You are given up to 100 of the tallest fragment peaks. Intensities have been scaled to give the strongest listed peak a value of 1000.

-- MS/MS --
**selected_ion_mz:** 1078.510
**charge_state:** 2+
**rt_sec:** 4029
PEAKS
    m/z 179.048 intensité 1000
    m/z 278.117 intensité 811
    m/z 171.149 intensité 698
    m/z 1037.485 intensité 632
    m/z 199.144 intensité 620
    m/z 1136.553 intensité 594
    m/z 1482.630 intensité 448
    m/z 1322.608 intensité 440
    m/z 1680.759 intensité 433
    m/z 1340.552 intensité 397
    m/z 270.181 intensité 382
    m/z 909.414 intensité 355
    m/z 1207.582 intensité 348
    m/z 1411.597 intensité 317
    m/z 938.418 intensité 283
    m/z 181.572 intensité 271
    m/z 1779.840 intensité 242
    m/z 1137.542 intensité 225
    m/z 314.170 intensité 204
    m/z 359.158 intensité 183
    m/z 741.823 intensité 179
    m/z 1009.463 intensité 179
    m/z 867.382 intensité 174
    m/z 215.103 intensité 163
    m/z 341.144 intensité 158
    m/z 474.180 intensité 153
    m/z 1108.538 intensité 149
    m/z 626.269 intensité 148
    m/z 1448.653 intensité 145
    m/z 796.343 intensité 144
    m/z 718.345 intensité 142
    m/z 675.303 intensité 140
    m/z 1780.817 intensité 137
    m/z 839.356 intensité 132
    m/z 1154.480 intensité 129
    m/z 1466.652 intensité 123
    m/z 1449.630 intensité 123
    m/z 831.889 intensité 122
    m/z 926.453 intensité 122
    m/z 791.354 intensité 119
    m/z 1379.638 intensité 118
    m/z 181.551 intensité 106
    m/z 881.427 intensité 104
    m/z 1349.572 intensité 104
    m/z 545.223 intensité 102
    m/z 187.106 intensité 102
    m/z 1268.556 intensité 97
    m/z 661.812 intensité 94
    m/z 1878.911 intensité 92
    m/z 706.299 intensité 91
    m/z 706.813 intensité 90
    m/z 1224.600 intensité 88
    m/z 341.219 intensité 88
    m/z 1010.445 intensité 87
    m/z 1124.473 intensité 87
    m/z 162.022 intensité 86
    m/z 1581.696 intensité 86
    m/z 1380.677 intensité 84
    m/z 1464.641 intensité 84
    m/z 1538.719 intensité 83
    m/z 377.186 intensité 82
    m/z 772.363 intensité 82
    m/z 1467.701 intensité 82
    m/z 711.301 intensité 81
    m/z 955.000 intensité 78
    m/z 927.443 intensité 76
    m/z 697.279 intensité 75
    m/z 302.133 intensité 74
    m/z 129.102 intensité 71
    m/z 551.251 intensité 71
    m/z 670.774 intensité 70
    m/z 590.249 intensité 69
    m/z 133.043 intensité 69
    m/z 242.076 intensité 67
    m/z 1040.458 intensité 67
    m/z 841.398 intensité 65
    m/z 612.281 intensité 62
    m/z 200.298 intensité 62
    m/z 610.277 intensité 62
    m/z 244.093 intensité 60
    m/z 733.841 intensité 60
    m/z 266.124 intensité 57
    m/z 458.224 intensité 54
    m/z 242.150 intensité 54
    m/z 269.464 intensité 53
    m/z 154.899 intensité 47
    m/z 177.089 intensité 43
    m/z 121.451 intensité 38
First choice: VVAAGENMHQVADGSVDVVVC[Carbamidomethyl]
Match confidence: 0.99
Alternatives: none found
Elemental formula: C89H146N26O32S2
Protein match: Thiol S-methyltransferase TMT1A (TMT1A, Q9H8H3)
Residues: 123-143
Residues whose order the peaks leave open: G5-M8, V16-D17
Assigned peaks:
ion	m/z
y1	179.048
y2	278.117
a2	171.149
b10	1037.485
b2	199.144
b11	1136.553
b13	1322.608
b17	1680.759
b3	270.181
b9	909.414
b12	1207.582
b18	1779.840
internal-VDV	314.170
internal-DGSV	359.158
internal-VD	215.103
b15-H2O	1448.653
b15	1466.652
b15-NH3	1449.630
b17-H2O++	831.889
b14	1379.638
b18-H2O++	881.427
internal-SV	187.106
b13++	661.812
b19	1878.911
b4	341.219
y3	377.186
b8	772.363
internal-SVD	302.133
imm C(cam)	133.043
internal-EN	244.093
b15++	733.841
internal-HQ	266.124
internal-VAA	242.150

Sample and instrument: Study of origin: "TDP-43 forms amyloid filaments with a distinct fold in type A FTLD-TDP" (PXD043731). Material from Homo sapiens was analysed. The protease used was chymotrypsin. The measurements used Orbitrap Eclipse as the mass spectrometer and HCD for fragmentation.